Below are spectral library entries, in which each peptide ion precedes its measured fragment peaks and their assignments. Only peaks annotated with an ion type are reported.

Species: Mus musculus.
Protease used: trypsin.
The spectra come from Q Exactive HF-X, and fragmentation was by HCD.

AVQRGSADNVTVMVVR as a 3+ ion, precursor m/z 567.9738
143.118=0.290 [a(2)]
173.129=0.211 [internal-VT-CO]
175.119=0.896 [y(1)]
201.123=0.131 [internal-VT]
257.162=0.082 [y(2)-NH3]
373.255=0.178 [y(3)]
499.757=0.054 [b(10)^2+]
504.297=0.586 [y(4)]
603.365=0.480 [y(5)]
704.413=1.000 [y(6)]
785.389=0.323 [b(8)]
803.476=0.064 [y(7)]
882.414=0.059 [b(9)-NH3]
899.433=0.606 [b(9)]
970.505=0.092 [a(10)]
998.505=0.062 [b(10)]
1081.542=0.033 [b(11)-H2O]
Confidence: secure, 99%